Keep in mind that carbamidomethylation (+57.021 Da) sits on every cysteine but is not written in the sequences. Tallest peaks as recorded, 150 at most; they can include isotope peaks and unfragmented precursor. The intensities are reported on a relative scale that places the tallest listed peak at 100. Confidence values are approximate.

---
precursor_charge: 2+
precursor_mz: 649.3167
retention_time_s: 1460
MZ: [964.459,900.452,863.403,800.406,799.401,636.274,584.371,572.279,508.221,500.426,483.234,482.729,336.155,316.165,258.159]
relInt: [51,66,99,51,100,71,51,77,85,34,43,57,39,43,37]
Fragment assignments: 508.221 y4, 636.274 y5 +Q, 863.403 y7 +GK[Acetyl], 964.459 y8 +T, 482.729 y8^2, 572.279 y5-CH4SO, 799.401 y7-CH4SO, 900.452 y8-CH4SO, 316.165 b3-H2O, 336.155 internal-SFT, 483.234 y8^2 isotope, 800.406 y7-CH4SO isotope
First choice: VSFTGK[Acetyl]QGEM[Oxidation]R 90%
Chemical formula: C54H88N16O19S
Calculated mass: 1296.6132 Da
Precursor error: +4.3 ppm
Backbone bonds with an ion: 4 of 10
Taxon: Homo sapiens

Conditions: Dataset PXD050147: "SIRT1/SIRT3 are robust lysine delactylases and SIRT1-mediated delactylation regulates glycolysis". The sample material stems from Homo sapiens. Experimental condition: strain: HepG2; material: cells; health: hepatoblastoma; genotype: wild type; extract: lysine acetylation peptide enrichment (pan anti-Kac). The proteins were cleaved with trypsin. Instrument = Q Exactive HF; fragmentation = HCD.